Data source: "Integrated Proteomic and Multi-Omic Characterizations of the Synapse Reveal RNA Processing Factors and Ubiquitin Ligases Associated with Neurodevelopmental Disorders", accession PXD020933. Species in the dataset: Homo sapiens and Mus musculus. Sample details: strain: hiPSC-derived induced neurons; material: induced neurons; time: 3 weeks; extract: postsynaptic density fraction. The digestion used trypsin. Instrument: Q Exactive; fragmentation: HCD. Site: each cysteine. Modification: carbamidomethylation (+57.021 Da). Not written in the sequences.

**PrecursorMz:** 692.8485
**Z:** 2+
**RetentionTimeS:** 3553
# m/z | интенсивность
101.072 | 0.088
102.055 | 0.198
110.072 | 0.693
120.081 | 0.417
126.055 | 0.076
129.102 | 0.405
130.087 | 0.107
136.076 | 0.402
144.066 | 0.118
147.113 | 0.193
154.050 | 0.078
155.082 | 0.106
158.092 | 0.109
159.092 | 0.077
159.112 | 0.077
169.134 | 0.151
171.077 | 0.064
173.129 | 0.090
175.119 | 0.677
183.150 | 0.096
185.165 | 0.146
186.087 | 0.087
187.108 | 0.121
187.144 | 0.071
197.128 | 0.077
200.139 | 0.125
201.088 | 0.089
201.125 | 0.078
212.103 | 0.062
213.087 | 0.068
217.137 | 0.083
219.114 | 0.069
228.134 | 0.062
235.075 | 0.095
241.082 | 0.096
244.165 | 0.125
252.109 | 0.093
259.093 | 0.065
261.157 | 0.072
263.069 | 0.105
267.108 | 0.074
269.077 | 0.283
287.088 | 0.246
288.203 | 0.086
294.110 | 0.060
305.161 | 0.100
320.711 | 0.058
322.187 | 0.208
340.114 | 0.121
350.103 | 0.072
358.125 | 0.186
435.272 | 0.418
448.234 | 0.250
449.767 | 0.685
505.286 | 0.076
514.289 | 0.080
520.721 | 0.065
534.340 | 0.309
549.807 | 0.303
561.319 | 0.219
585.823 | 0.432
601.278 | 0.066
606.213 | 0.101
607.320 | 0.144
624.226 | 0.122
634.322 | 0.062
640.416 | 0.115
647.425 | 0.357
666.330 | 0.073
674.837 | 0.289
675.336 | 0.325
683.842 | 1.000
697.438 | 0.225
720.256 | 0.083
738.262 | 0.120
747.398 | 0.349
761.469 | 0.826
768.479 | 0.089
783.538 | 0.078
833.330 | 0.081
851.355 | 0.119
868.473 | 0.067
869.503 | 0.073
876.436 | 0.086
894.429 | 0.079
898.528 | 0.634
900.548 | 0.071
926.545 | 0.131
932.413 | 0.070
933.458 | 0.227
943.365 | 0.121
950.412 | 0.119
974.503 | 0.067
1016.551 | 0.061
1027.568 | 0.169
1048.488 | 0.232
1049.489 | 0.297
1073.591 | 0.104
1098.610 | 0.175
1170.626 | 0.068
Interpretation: (+42.01)-EDAEHNLVLFR - medium, 70%
Precursor neutral mass: 1383.682 Da
What each peak is: y1 175.119, y2 322.187, y3 435.272, y4 534.340, y5 647.425, y6 761.469, y7 898.528, y7^2 449.767, y8 1027.568, y8^2 514.289, y9 1098.610, y9^2 549.807, y10^2 607.320, b2 287.088, b3 358.125, b5 624.226, b7 851.355, y1-NH3 158.092, y2-NH3 305.161, y8-H2O^2 505.286, b2-H2O 269.077, b3-H2O 340.114, b5-H2O 606.213, b6-H2O 720.256, b8-H2O 932.413, a1 144.066, a2 259.093, prec-H2O^2 683.842, int NL-CO 200.139, int AE 201.088, int NL 228.134, int HN 252.109, int EH 267.108, immonium E 102.055, immonium H 110.072, immonium F 120.081